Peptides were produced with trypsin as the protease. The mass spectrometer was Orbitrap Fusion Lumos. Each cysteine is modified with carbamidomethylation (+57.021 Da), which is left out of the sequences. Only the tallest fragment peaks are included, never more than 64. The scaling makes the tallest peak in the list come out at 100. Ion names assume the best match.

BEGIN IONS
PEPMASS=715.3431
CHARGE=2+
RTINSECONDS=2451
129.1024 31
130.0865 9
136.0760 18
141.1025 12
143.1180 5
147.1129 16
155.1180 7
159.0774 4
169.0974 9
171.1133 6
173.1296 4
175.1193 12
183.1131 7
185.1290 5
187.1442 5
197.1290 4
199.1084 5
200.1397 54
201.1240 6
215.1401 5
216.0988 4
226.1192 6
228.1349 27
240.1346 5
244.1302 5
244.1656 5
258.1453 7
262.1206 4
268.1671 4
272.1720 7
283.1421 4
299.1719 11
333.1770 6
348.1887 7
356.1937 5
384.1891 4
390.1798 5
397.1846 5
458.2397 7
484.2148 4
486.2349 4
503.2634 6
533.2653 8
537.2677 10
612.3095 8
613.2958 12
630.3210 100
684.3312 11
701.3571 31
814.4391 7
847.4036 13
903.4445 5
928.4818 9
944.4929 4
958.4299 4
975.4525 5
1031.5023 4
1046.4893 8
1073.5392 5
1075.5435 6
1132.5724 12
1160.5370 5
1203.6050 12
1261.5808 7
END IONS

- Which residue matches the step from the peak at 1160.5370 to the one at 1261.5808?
  The residue matching the gap of 101.0438 is threonine (T), residue mass 101.0477.

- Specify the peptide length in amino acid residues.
  The peptide has 13 residues.

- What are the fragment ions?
  y1 147.11
y3 333.18
y5 537.27
y6 684.33
y7 847.40
y8 975.45
y9 1046.49
y10 1160.54
y11 1261.58
b2 169.10
b4 384.19
y1-H2O 129.10
y1-NH3 130.09
y2-H2O 258.15
y8-NH3 958.43
a2 141.10
a4 356.19
internal GFG 262.12
imm. Y 136.08

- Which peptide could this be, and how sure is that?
  * APTNAQYFGFGEK: high

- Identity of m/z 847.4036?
  Peak at m/z 847.4036, assigned y7: the last 7 residues (YFGFGEK), charge 1+.

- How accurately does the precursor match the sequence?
  Calc. m/z 715.3410, error +3.0 ppm.